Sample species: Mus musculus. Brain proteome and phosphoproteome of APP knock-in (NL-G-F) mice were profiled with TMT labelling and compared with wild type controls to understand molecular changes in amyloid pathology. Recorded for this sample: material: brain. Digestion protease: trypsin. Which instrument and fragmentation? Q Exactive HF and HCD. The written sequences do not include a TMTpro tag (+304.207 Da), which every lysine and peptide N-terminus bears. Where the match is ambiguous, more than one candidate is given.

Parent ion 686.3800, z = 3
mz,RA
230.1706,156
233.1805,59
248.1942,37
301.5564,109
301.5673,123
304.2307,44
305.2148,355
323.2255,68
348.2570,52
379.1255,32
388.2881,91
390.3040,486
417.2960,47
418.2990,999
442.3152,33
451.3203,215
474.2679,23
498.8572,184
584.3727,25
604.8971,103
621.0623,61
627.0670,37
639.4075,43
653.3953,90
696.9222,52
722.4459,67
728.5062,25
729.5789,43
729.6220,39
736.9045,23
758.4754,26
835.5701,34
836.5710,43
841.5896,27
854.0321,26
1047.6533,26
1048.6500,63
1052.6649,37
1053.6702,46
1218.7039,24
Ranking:
* IPS(ph)S(ph)PDLKK (99%)
Molecular formula: C68[13C]21H154N14[15N]6O29P2
Calculated mass: 2056.1192 Da
Bonds covered: 5 of 8
Source protein: Potassium voltage-gated channel subfamily A member 2 (Kcna2, P63141)
Protein positions: 438-446
Taxon: Mus musculus
Measured neutral mass: 2056.118 Da
Explained peaks: 418.2990 (b1+), 390.3040 (a1+), 305.2148 (cleaved tag), 451.3203 (y1+), 498.8572 (y3++), 604.8971 (y5++), 639.4075 (y6-H3PO4++), 442.3152 (y2++), 758.4754 (int PDLK), 584.3727 (b3-H3PO4+)